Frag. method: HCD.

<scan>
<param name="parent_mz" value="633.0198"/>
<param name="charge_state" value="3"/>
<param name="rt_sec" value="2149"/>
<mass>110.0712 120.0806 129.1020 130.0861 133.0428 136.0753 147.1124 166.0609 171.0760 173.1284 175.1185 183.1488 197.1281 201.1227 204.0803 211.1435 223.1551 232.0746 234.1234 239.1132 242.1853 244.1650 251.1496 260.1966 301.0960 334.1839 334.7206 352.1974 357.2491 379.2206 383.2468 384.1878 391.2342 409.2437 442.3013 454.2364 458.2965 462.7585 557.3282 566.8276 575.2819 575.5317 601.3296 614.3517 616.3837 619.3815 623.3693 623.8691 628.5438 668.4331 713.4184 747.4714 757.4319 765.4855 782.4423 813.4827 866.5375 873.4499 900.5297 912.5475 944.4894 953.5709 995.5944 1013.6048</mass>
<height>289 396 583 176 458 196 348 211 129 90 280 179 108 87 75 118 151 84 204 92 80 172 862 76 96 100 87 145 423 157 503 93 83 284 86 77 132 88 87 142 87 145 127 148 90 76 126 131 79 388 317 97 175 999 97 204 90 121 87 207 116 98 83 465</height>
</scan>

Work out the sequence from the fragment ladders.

The precursor at m/z 633.0198 with charge 3+ has a neutral mass of 1896.038 Da.

y-ion ladder, read starting at the C-terminus, from H2O plus a proton (19.018):
y1 147.1124: +128.0946 = K
y2 260.1966: +113.0842 = L/I
y3 357.2491: +97.0525 = P
y4 458.2965: +101.0474 = T
y6 668.4331: +210.1366 = a mass that would fit L/I + P
y7 765.4855: +97.0524 = P
y8 866.5375: +101.0520 = T
y9 953.5709: +87.0334 = S
From the last y ion up to MH+: 943.47 = an unread stretch

For the b series, read from the N-terminus and start from a proton (1.007):
b2 242.1853: +241.1780 = a mass that would fit K + L/I
b4 442.3013: +200.1160 = a mass that would fit L/I + S, or T + V
b5 557.3282: +115.0269 = possibly D
b6 614.3517: +57.0235 = G
b7 713.4184: +99.0667 = V
b8 873.4499: +160.0315 = C(+57.02)
b9 944.4894: +71.0395 = A

Sequence with mass gaps: <gap 241.1780><gap 200.1160><gap 115.0269>GVC(+57.02)ASTP<gap 210.1366>TPLK. Each L may be isoleucine.

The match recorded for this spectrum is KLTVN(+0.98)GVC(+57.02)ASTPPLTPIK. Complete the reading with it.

Gap 241.1780 -> KL (241.179)
Gap 200.1160 -> TV (200.116)
Gap 115.0269 -> N(+0.98) (115.027)
Gap 210.1366 -> PL (210.137)
The whole peptide comes to 1896.039 Da, against 1896.038 measured.

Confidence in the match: 0.99
Interpreted peaks:
  147.11 y1
  260.20 y2
  357.25 y3
  458.30 y4
  668.43 y6
  334.72 y6(2+)
  765.49 y7
  383.25 y7(2+)
  866.54 y8
  953.57 y9
  242.19 b2
  442.30 b4
  557.33 b5
  614.35 b6
  713.42 b7
  873.45 b8
  944.49 b9
  129.10 y1-H2O
  130.09 y1-NH3
  747.47 y7-H2O
  409.24 TPPL internal
  619.38 PPLTPI internal
  133.04 imm. C(cam)